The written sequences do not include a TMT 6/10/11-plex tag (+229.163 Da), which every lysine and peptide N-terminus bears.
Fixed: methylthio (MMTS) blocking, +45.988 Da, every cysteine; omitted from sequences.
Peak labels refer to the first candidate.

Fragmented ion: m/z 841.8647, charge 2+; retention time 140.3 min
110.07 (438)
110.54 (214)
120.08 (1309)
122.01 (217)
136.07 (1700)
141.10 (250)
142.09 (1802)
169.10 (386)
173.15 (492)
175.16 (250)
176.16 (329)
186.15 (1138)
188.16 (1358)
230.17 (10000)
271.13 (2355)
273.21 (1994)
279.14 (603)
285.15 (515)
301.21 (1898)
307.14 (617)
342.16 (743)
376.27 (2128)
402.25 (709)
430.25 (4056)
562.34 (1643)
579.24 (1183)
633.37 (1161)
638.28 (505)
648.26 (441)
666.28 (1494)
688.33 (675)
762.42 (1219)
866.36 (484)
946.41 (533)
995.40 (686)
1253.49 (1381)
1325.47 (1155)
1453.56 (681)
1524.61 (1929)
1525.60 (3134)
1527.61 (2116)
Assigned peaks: 376.27 y1+ +K; 688.33 y3+ +CY; 946.41 y5+ +EE; 1253.49 y8+ +CSA; 301.21 b1+ +A; 430.25 b2+ +E; 579.24 b3+ +C; 666.28 b4+ +S; 866.36 b6+ +AE; 995.40 b7+ +E; 648.26 b4-H2O+; 273.21 a1+; 402.25 a2+; 638.28 a4+; 136.07 Imm-Y; 230.17 intact tag
Match: AECSAEECYK
Match probability: 99%
Other candidates: n/a
Intensity explained: 53% | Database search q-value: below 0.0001 | Protein: NADP-dependent malic enzyme (Me1, P13697) | Measured neutral mass: 1681.715 Da

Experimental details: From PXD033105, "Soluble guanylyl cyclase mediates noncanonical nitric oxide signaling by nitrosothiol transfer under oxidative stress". Organisms in this study: Mus musculus and Rattus norvegicus. Peptides were generated by digestion with trypsin. The experiment used Q Exactive HF as its mass spectrometer.